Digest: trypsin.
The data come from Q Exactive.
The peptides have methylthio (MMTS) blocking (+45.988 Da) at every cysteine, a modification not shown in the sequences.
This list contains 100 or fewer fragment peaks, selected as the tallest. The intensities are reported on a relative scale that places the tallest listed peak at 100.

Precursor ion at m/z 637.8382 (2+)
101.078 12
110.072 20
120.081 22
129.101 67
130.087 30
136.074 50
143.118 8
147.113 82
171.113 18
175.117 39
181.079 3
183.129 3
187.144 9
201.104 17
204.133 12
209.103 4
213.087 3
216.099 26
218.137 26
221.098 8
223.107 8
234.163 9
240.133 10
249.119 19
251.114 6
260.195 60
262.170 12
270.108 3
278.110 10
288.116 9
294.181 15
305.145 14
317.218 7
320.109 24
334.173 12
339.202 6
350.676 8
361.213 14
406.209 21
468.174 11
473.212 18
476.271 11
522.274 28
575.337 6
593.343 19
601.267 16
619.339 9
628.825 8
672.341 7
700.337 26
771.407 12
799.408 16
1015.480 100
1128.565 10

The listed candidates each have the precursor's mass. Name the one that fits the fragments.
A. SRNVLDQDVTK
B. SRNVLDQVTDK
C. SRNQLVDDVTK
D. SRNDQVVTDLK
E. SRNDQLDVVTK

D
How many b and y ions match? 2 for A, 2 for B, 2 for C, 11 for D and 4 for E.

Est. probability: 0.99
Labelled peaks: b9 1015.480, y1 147.113, y1-18 129.101, y2 260.195, y1-17 130.087, b6 700.337, b4 473.212, b5 601.267, b7 799.408, a7 771.407, y4 476.271, b10 1128.565, prec-18^2 628.825, b6^2 350.676, a6 672.341, y5 575.337